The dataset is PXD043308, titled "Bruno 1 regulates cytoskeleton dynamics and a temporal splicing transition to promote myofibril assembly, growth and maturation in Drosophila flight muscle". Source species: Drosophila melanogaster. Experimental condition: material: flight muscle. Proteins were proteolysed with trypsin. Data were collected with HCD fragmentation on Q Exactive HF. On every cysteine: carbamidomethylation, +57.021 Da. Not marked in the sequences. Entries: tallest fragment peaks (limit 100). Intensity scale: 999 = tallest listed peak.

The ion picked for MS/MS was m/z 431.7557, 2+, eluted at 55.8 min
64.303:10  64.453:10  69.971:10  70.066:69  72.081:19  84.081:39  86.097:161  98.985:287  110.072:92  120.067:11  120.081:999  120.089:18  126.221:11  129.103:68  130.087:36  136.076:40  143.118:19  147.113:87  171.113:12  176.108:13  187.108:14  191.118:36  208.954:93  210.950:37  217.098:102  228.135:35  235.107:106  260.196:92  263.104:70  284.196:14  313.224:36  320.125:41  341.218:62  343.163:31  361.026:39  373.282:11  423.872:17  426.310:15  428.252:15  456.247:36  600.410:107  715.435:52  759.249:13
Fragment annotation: 147.11 y1+ | 260.20 y2+ | 373.28 y3+ | 600.41 y6+ | 715.44 y7+ | 263.10 b2+ | 320.13 b3+ | 129.10 y1-H2O+ | 130.09 y1-NH3+ | 235.11 a2+ | 143.12 int GI-CO | 171.11 int GI | 228.14 int GIG | 284.20 int IGL | 341.22 int GIGL | 343.16 int DGIG | 84.08 K-NH3 immonium | 86.10 L/I immonium | 120.08 F immonium
Top hit: FDGIGLIK
Match confidence: 0.99
Also possible: -
Modifications: none; Theoretical neutral mass: 861.4960 Da; Precursor mass error: +1.0 ppm; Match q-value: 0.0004; Protein match: GH20802p (Dmel\CG2233, Q9W3L4); Observed mass: 861.497 Da; Residues whose order the peaks leave open: I4-G5